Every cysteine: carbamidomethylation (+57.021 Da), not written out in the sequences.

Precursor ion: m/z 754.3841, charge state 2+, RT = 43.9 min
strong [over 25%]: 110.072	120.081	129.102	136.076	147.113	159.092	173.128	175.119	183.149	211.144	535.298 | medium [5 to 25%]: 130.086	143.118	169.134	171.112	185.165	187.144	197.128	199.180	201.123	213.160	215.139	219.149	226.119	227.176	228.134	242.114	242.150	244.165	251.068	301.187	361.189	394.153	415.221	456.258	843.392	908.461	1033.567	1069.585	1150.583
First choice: M(ox)PLLEWLANNYK
ID confidence: high, 90%
Chemical formula: C70H106N16O19S | Theoretical neutral mass: 1506.7541 Da | Precursor mass error: -0.3 ppm | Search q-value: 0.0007
Marked peaks: y1-18 at 129.102, y1-17 at 130.086, imm Y at 136.076, y1 at 147.113, imm W at 159.092, y7 at 908.461, y9 at 1150.583

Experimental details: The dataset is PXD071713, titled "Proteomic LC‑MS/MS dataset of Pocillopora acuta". Sampled organism(s): Pocillopora acuta. Recorded for this sample: material: whole larvae (pool of 10); time: stage 4 settler. Digestion was done with trypsin. The spectra come from Q Exactive HF, and fragmentation was by HCD.